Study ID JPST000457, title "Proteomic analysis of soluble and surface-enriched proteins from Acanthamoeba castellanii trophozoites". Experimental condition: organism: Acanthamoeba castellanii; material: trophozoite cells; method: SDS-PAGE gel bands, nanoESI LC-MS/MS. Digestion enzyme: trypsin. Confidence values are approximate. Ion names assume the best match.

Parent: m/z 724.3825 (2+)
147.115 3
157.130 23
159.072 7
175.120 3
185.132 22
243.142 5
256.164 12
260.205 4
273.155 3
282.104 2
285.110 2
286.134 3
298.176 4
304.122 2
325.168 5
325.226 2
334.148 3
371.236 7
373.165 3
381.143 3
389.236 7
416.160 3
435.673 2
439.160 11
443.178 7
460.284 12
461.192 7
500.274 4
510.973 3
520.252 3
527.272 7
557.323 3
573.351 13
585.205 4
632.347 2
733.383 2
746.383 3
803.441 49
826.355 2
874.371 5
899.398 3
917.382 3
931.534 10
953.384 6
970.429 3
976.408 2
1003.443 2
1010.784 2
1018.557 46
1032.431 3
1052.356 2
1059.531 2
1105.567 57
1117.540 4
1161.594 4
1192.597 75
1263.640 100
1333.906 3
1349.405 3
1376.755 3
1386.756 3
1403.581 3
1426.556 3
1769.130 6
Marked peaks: 1263.640 y12 | 1192.597 y11 | 1105.567 y10 | 803.441 y7 | 1018.557 y9 | 157.130 a2 | 185.132 b2 | 573.351 y5 | 460.284 y4 | 256.164 b3 | 931.534 y8 | 389.236 y3 | 371.236 y3-H2O | 243.142 EL internal | 260.205 y2 | 1376.755 y13 | 147.115 y1 | 746.383 b8 | 632.347 y12^2 | 1059.531 b11
Top candidate: ALASSSQTELAQ[Deamidated]LK
Est. probability: 99%
Mods: deamidation on Q12; Calculated mass: 1446.7566 Da; Error: -4.2 ppm; Matched intensity: 74%; Order not fixed by the main ion series: none